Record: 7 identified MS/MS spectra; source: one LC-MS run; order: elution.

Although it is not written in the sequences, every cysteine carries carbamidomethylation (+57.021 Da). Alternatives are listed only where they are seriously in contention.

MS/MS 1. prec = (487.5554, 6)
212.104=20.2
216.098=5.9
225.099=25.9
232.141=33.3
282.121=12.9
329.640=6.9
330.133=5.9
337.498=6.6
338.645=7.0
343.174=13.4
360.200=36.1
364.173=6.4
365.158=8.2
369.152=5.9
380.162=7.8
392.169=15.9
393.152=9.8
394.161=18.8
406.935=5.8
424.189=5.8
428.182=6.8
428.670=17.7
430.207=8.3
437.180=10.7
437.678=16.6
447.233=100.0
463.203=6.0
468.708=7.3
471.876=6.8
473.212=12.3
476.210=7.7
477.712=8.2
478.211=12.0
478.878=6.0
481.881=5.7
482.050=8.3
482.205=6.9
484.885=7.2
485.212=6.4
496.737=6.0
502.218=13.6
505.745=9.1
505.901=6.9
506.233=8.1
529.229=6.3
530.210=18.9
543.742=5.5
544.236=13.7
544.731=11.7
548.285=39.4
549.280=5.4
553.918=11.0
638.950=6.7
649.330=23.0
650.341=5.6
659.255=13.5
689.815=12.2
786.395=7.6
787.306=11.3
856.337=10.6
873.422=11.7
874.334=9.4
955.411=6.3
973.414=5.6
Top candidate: QGSHHEQSVDRSGHSGSHHSHTTSQGR
Match confidence: highly likely, 90%
Explained intensity: 68%
Precursor neutral mass: 2919.289 Da
Ion assignments: 447.233 is y4, 548.285 is y5, 360.200 is y3, 232.141 is y2, 225.099 is internal-SH, 649.330 is y6, 530.210 is b5-NH3, 394.161 is b7-NH3 2+, 437.678 is b8-NH3 2+, 392.169 is b4-H2O, 544.236 is b10-H2O 2+, 659.255 is b6-NH3, 343.174 is y3-NH3, 282.121 is internal-GSH, 689.815 is y13 2+, 544.731 is b10-NH3 2+, 873.422 is y8, 553.918 is y16 3+, 393.152 is b4-NH3, 505.745 is y9 2+, 430.207 is y4-NH3, 506.233 is y14 3+ iso1, 786.395 is y7, 338.645 is b6 2+, 329.640 is b6-H2O 2+, 482.205 is internal-HEQS, 505.901 is y14 3+, 337.498 is y9 3+, 529.229 is b5-H2O, 496.737 is y9-H2O 2+, 463.203 is internal-HSHT, 330.133 is b6-NH3 2+, 216.098 is internal-QS, 369.152 is internal-SGHS, 973.414 is b9-NH3

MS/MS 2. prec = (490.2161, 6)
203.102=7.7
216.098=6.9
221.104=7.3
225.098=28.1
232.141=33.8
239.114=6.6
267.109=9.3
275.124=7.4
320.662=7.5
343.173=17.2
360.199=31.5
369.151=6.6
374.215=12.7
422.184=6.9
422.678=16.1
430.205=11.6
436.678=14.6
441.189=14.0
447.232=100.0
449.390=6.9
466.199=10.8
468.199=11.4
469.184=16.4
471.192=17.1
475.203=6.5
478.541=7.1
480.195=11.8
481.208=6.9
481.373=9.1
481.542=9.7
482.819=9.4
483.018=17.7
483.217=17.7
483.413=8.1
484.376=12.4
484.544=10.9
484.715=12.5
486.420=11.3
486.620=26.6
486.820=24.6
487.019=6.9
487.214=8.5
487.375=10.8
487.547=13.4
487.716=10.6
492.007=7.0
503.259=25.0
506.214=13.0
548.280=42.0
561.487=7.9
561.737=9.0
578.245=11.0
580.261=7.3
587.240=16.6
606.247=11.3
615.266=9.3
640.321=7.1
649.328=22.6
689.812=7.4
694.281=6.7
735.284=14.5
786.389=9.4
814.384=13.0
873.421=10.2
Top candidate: QGYHHEHSVDSSGHSGSHHSHTTSQGR
Match confidence: highly likely, 90%
Explained intensity: 52%
Precursor neutral mass: 2935.253 Da
Ion assignments: 447.232 is y4, 548.280 is y5, 232.141 is y2, 360.199 is y3, 225.098 is internal-HS, 649.328 is y6, 343.173 is y3-NH3, 587.240 is b10-NH3 2+, 469.184 is b4-NH3, 436.678 is b7-NH3 2+, 735.284 is b6-NH3, 480.195 is b8-NH3 2+, 430.205 is y4-NH3, 468.199 is b4-H2O, 606.247 is b5-NH3, 487.375 is p-NH3 6+, 873.421 is y8, 786.389 is y7, 267.109 is internal-HE, 487.214 is p-H2O 6+, 203.102 is internal-TT, 275.124 is internal-HH, 689.812 is y13 2+, 221.104 is internal-HT-H2O, 369.151 is internal-SSGH, 239.114 is internal-HT
Likely also present: QSGTHHTESSSHGQAVSSHEQAR, charge 5, m/z 489.82; its peaks: 216.098 is b2, 374.215 is y3, 503.259 is y4, 640.321 is y5, 814.384 is y7

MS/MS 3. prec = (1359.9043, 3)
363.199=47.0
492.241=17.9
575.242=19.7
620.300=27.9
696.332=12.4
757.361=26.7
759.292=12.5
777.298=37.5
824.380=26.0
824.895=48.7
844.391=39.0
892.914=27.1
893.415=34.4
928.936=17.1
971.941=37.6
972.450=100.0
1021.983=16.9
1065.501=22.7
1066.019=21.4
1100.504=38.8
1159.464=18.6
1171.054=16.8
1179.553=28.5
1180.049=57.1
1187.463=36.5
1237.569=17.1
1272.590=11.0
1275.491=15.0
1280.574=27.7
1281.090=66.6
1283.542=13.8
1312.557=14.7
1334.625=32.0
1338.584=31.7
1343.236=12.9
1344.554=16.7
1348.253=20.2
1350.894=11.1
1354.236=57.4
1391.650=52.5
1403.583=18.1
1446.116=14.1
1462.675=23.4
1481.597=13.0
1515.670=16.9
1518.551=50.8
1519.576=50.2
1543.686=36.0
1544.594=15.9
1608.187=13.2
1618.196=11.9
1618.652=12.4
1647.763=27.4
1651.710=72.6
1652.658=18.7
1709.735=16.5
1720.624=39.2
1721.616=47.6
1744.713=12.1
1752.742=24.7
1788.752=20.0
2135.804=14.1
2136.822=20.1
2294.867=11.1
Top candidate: GSSGSQASDSEGHSEDSDTQSVSAHGQAGPHQQSHQESTR
Match confidence: highly likely, 90%
Explained intensity: 62%
Precursor neutral mass: 4076.691 Da
Ion assignments: 972.450 is y8, 1354.236 is p-NH3 3+, 1180.049 is y22 2+ iso1, 1391.650 is y12, 1518.551 is b16, 1721.616 is b18 iso1, 363.199 is y3, 1720.624 is b18, 844.391 is y7, 1100.504 is y9, 971.941 is y18 2+, 777.298 is b9, 1187.463 is b13, 893.415 is y16 2+ iso1, 1334.625 is y11, 1179.553 is y22 2+, 620.300 is y5, 1280.574 is y24 2+, 1647.763 is y15, 892.914 is y16 2+, 757.361 is y6, 824.380 is y15 2+, 1462.675 is y13, 2136.822 is b22 iso1, 575.242 is b7, 1652.658 is b34-NH3 2+, 1159.464 is a13, 492.241 is y4, 1237.569 is y10, 1171.054 is y22-NH3 2+, 1446.116 is y27 2+, 2135.804 is b22, 759.292 is b9-H2O, 696.332 is y12 2+

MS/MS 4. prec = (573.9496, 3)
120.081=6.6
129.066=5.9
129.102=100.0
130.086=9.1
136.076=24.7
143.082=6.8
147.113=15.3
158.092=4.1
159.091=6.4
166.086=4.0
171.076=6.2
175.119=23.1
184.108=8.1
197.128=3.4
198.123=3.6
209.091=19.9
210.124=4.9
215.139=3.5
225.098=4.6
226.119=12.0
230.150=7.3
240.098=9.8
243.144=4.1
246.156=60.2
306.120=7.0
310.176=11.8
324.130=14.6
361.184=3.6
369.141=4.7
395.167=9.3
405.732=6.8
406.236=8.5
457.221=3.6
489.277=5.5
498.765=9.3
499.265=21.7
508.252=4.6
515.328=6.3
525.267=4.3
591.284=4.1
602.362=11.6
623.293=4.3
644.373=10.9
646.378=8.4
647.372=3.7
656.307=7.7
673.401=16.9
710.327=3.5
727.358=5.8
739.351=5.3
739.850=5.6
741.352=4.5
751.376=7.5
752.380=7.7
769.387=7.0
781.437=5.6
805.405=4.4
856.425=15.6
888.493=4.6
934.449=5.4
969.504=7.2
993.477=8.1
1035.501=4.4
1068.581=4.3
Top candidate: NKAEFHHSIMSQYK
Match confidence: almost certain, 99%
Explained intensity: 39%
Precursor neutral mass: 1718.827 Da
Ion assignments: 129.102 is y1-H2O, 136.076 is Imm-Y, 856.425 is y7, 147.113 is y1, 226.119 is b2-NH3, 310.176 is y2, 130.086 is y1-NH3, 993.477 is y8, 656.307 is y5, 751.376 is y6-H2O, 769.387 is y6, 120.081 is Imm-F, 727.358 is b6, 739.850 is y12 2+ iso1, 739.351 is y12 2+, 525.267 is y4, 243.144 is b2, 710.327 is b6-NH3

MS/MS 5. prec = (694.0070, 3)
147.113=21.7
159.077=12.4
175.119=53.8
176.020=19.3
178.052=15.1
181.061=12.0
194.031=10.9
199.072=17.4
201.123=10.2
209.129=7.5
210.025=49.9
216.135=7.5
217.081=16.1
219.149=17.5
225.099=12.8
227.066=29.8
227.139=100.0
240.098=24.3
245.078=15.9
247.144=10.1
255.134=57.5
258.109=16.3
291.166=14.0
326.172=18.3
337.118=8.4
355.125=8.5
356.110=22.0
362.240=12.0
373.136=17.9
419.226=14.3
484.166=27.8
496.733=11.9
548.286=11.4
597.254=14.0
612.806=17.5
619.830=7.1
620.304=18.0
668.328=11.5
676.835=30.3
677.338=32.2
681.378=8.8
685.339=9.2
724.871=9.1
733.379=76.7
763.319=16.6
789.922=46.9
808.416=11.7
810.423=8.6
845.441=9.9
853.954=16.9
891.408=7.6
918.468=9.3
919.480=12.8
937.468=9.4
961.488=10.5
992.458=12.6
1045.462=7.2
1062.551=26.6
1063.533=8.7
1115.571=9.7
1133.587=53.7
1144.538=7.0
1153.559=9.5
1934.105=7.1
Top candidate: EDEQLLQEREEQQLHR
Match confidence: almost certain, 99%
Explained intensity: 40%
Precursor neutral mass: 2078.999 Da
Ion assignments: 733.379 is y11 2+, 175.119 is y1, 789.922 is y12 2+, 677.338 is y10 2+ iso1, 676.835 is y10 2+, 227.066 is b2-H2O, 484.166 is b4-H2O, 356.110 is b3-H2O, 373.136 is internal-DEQ, 612.806 is y9 2+, 853.954 is y13 2+, 217.081 is a2, 245.078 is b2, 597.254 is b5-H2O, 668.328 is y10-NH3 2+, 548.286 is y8 2+, 845.441 is y13-NH3 2+, 918.468 is y14 2+, 724.871 is y11-NH3 2+, 681.378 is y5, 810.423 is y6, 355.125 is internal-DEQ-H2O

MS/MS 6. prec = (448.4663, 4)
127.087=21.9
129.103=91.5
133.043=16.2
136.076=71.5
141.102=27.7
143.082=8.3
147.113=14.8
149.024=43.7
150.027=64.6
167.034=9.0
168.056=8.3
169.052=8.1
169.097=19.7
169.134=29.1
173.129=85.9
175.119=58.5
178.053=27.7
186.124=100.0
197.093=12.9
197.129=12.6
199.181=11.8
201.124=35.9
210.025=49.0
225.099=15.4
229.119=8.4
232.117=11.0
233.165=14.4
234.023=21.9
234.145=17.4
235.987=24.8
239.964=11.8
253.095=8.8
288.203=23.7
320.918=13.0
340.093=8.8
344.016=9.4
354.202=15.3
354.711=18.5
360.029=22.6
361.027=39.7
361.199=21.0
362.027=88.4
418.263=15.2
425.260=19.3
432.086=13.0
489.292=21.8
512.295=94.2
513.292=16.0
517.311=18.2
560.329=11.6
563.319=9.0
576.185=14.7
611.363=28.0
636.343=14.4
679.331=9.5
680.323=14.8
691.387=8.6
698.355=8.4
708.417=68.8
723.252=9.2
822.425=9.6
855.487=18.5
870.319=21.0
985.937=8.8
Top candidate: NVCYDHFFPVSHIR
Match confidence: almost certain, 99%
Explained intensity: 33%
Precursor neutral mass: 1789.836 Da
Ion assignments: 186.124 is a2, 512.295 is y4, 136.076 is Imm-Y, 708.417 is y6, 175.119 is y1, 611.363 is y5, 288.203 is y2, 425.260 is y3, 354.711 is y6 2+, 855.487 is y7, 133.043 is Imm-C(cam), 576.185 is internal-CYDH, 197.093 is b2-NH3, 691.387 is y6-NH3

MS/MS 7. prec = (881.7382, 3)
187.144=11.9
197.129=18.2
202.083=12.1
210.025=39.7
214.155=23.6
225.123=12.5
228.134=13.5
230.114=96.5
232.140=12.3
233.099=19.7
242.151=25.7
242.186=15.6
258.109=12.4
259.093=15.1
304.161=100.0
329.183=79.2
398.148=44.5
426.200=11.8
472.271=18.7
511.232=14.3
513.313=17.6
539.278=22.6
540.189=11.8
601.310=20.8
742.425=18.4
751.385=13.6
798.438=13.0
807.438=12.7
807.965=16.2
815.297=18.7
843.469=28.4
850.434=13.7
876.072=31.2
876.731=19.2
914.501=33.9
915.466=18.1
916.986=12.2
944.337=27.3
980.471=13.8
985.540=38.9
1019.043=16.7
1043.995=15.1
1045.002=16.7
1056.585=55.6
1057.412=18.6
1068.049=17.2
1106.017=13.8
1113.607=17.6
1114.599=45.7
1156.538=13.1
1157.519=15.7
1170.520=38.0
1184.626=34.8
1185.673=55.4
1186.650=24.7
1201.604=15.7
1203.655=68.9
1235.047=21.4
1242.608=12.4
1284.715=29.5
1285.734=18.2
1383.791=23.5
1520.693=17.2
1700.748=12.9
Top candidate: (-17.03)-QCREEEELQQEEEQLLREER
Match confidence: highly likely, 90%
Explained intensity: 21%
Precursor neutral mass: 2642.193 Da
Ion assignments: 304.161 is y2, 1170.520 is b18 2+, 944.337 is b7, 1235.047 is b19 2+, 601.310 is y9 2+, 815.297 is b6, 472.271 is y7 2+, 1057.412 is b8, 1201.604 is y9, 1043.995 is y16 2+, 850.434 is y13 2+, 798.438 is y6-NH3, 540.189 is b4-NH3

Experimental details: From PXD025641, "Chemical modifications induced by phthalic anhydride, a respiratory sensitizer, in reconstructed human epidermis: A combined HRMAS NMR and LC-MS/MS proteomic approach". The biological material was derived from Homo sapiens. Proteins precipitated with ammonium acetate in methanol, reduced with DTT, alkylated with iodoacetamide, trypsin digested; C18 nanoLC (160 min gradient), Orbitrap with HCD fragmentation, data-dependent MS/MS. Cleaved with trypsin. The mass spectrometer was Q Exactive HF.